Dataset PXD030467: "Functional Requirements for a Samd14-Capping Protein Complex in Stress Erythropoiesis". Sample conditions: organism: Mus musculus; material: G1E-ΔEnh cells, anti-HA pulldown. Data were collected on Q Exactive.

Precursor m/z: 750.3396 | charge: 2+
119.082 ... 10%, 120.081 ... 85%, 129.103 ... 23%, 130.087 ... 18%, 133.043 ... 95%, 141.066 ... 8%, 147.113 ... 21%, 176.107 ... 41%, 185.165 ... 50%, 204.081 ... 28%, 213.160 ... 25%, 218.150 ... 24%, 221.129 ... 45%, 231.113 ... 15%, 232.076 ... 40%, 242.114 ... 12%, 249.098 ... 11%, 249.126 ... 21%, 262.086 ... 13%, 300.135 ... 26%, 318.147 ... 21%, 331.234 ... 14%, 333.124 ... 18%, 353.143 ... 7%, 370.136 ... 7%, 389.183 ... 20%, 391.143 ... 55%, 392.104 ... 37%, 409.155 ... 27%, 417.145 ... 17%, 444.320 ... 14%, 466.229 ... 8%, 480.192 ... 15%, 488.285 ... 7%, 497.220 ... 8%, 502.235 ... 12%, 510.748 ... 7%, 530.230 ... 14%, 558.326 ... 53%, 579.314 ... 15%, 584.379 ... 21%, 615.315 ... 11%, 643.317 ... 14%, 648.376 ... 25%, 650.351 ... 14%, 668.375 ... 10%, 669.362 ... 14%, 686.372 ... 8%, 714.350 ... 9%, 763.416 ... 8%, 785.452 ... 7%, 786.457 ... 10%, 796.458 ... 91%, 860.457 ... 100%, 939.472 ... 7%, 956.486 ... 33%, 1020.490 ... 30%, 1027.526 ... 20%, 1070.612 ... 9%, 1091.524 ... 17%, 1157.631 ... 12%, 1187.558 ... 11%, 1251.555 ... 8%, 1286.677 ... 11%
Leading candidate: FTC[Carbamidomethyl]AC[Carbamidomethyl]PDGM[Oxidation]LLAK
Confidence: confident, 99%
Elemental formula: C63H102N16O20S3 | Calculated monoisotopic mass: 1498.6618 Da | Precursor mass error: +1.9 ppm | Explained intensity: 65% | Cleavages seen: 9 of 12 | Stretches of unproven order: F1-T2, P6-D7, G8-M9
Identified fragments:
119.082 ... 10% [?], 120.081 ... 85% [immonium F], 129.103 ... 23% [y1-H2O], 130.087 ... 18% [y1-NH3], 133.043 ... 95% [immonium C(cam)], 141.066 ... 8% [?], 147.113 ... 21% [y1], 176.107 ... 41% [?], 185.165 ... 50% [?], 204.081 ... 28% [?], 213.160 ... 25% [?], 218.150 ... 24% [y2], 221.129 ... 45% [a2], 231.113 ... 15% [b2-H2O], 232.076 ... 40% [?], 242.114 ... 12% [?], 249.098 ... 11% [?], 249.126 ... 21% [b2], 262.086 ... 13% [?], 300.135 ... 26% [?], 318.147 ... 21% [int GM[Oxidation]L], 331.234 ... 14% [y3], 333.124 ... 18% [int TC[Carbamidomethyl]A], 353.143 ... 7% [?], 370.136 ... 7% [?], 389.183 ... 20% [?], 391.143 ... 55% [b3-H2O], 392.104 ... 37% [int C[Carbamidomethyl]AC[Carbamidomethyl]], 409.155 ... 27% [b3], 417.145 ... 17% [int PDGM[Oxidation]], 444.320 ... 14% [y4], 466.229 ... 8% [?], 480.192 ... 15% [b4], 488.285 ... 7% [?], 497.220 ... 8% [?], 502.235 ... 12% [y9-NH3^2], 510.748 ... 7% [y9^2], 530.230 ... 14% [int PDGM[Oxidation]L], 558.326 ... 53% [?], 579.314 ... 15% [?], 584.379 ... 21% [y6-CH4SO], 615.315 ... 11% [?], 643.317 ... 14% [int PDGM[Oxidation]LL], 648.376 ... 25% [y6], 650.351 ... 14% [?], 668.375 ... 10% [?], 669.362 ... 14% [?], 686.372 ... 8% [?], 714.350 ... 9% [?], 763.416 ... 8% [?], 785.452 ... 7% [?], 786.457 ... 10% [?], 796.458 ... 91% [y8-CH4SO], 860.457 ... 100% [y8], 939.472 ... 7% [?], 956.486 ... 33% [y9-CH4SO], 1020.490 ... 30% [y9], 1027.526 ... 20% [y10-CH4SO], 1070.612 ... 9% [?], 1091.524 ... 17% [y10], 1157.631 ... 12% [?], 1187.558 ... 11% [y11-CH4SO], 1251.555 ... 8% [y11], 1286.677 ... 11% [?]